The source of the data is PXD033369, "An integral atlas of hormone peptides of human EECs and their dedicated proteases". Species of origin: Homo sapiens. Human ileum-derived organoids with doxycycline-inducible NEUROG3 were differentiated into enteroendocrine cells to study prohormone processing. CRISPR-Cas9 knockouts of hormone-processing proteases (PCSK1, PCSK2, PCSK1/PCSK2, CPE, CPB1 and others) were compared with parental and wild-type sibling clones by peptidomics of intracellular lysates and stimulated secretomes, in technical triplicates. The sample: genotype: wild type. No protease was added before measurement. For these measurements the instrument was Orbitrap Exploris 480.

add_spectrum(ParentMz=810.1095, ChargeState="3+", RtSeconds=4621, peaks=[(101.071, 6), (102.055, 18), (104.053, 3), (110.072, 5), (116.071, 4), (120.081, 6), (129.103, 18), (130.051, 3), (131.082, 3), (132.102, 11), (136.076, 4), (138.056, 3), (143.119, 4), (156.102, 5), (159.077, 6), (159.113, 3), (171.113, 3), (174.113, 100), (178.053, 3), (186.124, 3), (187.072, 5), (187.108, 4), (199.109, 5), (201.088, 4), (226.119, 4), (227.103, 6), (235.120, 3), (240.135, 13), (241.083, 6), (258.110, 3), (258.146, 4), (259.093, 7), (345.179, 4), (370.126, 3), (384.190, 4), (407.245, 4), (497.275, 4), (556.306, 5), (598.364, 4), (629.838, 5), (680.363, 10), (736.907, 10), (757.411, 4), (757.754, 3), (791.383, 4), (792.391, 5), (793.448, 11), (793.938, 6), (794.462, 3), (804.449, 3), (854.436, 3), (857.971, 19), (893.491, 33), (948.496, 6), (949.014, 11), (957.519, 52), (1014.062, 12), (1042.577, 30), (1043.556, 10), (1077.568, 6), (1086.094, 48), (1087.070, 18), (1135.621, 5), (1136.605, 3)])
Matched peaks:
| m/z | ion |
|---|---|
| 101.071 | immonium Q |
| 102.055 | immonium E |
| 120.081 | immonium F |
| 130.051 | y1-NH3 |
| 131.082 | a2 |
| 143.119 | GI-CO internal |
| 159.077 | b2 |
| 159.113 | SV-CO internal |
| 171.113 | GI internal |
| 187.108 | SV internal |
| 201.088 | AE internal |
| 240.135 | b3-H2O |
| 258.146 | b3 |
| 345.179 | b4 |
| 384.190 | b5-H2O |
| 407.245 | y7^2 |
| 497.275 | b6-H2O |
| 556.306 | y10^2 |
| 629.838 | y11^2 |
| 680.363 | y12^2 |
| 736.907 | y13^2 |
| 793.448 | y14^2 |
| 857.971 | y15^2 |
| 893.491 | y16^2 |
| 949.014 | y17-NH3^2 |
| 957.519 | y17^2 |
| 1014.062 | y18^2 |
| 1042.577 | y19^2 |
| 1077.568 | y20-NH3^2 |
| 1086.094 | y20^2 |
| 1135.621 | y21^2 |
Peptide matches:
* ASVSGIQAELLTFPNSSPGLRRQ, 0.99
Elemental formula: C105H174N32O34; Monoisotopic mass: 2427.2870 Da; Intensity explained: 56%; Bonds covered: 13 of 22; Protein's organism: Homo sapiens; Neutral mass: 2427.307 Da; Order not fixed by the main ion series: A1-S2, P14-S16, S17-Q23